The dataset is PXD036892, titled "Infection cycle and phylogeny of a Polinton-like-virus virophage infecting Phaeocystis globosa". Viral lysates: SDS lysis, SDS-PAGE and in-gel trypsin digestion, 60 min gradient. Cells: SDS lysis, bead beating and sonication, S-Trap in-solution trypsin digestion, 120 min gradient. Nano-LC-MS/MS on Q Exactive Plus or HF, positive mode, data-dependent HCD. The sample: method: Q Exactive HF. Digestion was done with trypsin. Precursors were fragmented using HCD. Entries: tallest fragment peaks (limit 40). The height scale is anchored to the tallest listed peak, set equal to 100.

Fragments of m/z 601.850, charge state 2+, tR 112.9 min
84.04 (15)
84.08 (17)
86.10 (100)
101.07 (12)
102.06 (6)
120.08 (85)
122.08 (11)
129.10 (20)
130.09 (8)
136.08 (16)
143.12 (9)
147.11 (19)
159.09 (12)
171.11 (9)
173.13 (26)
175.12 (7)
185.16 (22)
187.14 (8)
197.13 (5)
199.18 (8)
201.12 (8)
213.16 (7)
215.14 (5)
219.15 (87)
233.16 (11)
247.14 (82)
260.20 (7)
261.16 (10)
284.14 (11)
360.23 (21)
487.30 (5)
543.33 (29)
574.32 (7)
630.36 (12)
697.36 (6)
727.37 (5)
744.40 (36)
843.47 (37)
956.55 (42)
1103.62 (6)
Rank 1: VFLVNSPWIK
ID confidence: 99%
Alternative assignments: none
Mods: none
Elemental formula: C60H91N13O13
Monoisotopic mass: 1201.6859 Da
Matched intensity: 81%
Backbone bonds with an ion: 8 of 9
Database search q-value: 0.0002
Order taken from the database: P7-W8
Fragment matches:
84.04 (15) "?"
84.08 (17) "imm(K-NH3)"
86.10 (100) "imm(L/I)"
101.07 (12) "?"
102.06 (6) "?"
120.08 (85) "imm(F)"
122.08 (11) "?"
129.10 (20) "y1-H2O"
130.09 (8) "y1-NH3"
136.08 (16) "?"
143.12 (9) "?"
147.11 (19) "y1"
159.09 (12) "imm(W)"
171.11 (9) "?"
173.13 (26) "?"
175.12 (7) "?"
185.16 (22) "internal LV-CO"
187.14 (8) "?"
197.13 (5) "?"
199.18 (8) "?"
201.12 (8) "?"
213.16 (7) "internal LV"
215.14 (5) "?"
219.15 (87) "a2"
233.16 (11) "internal FL-CO"
247.14 (82) "b2"
260.20 (7) "y2"
261.16 (10) "internal FL"
284.14 (11) "internal PW"
360.23 (21) "b3"
487.30 (5) "?"
543.33 (29) "y4"
574.32 (7) "?"
630.36 (12) "y5"
697.36 (6) "?"
727.37 (5) "y6-NH3"
744.40 (36) "y6"
843.47 (37) "y7"
956.55 (42) "y8"
1103.62 (6) "y9"